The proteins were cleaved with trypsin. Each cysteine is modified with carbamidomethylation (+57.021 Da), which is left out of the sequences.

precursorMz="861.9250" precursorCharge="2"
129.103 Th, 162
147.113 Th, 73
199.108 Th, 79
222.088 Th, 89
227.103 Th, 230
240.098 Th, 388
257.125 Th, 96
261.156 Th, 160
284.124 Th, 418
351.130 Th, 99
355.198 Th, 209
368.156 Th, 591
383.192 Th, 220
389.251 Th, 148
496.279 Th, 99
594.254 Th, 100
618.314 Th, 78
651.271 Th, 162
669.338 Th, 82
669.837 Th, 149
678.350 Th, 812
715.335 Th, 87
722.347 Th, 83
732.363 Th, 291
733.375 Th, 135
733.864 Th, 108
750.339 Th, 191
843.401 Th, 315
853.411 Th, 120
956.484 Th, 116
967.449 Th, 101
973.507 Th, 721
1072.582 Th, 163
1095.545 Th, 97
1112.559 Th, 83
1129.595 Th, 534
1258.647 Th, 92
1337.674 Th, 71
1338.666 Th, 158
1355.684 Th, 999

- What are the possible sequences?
  (-17.03)-QQQPEGVIQNNDKNK (secure)

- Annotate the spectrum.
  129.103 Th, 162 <y_1-H2O>
147.113 Th, 73 <y_1>
199.108 Th, 79 <internal PE-CO>
222.088 Th, 89 <b_2-H2O>
227.103 Th, 230 <internal PE>
240.098 Th, 388 <b_2>
257.125 Th, 96 <internal QQ>
261.156 Th, 160 <y_2>
284.124 Th, 418 <internal PEG>
351.130 Th, 99 <b_3-NH3>
355.198 Th, 209 <unknown>
368.156 Th, 591 <b_3>
383.192 Th, 220 <internal PEGV>
389.251 Th, 148 <y_3>
496.279 Th, 99 <internal PEGVI>
594.254 Th, 100 <b_5>
618.314 Th, 78 <y_5>
651.271 Th, 162 <b_6>
669.338 Th, 82 <y_12-H2O^2>
669.837 Th, 149 <y_12-NH3^2>
678.350 Th, 812 <y_12^2>
715.335 Th, 87 <y_6-NH3>
722.347 Th, 83 <a_7>
732.363 Th, 291 <y_6>
733.375 Th, 135 <y_13-H2O^2>
733.864 Th, 108 <y_13-NH3^2>
750.339 Th, 191 <b_7>
843.401 Th, 315 <y_7-NH3>
853.411 Th, 120 <prec-NH3^2>
956.484 Th, 116 <y_8-NH3>
967.449 Th, 101 <unknown>
973.507 Th, 721 <y_8>
1072.582 Th, 163 <y_9>
1095.545 Th, 97 <unknown>
1112.559 Th, 83 <y_10-NH3>
1129.595 Th, 534 <y_10>
1258.647 Th, 92 <y_11>
1337.674 Th, 71 <y_12-H2O>
1338.666 Th, 158 <y_12-NH3>
1355.684 Th, 999 <y_12>

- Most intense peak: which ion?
  The signal at m/z 1355.684 is annotated y_12: the last 12 residues (PEGVIQNNDKNK), charge 1+.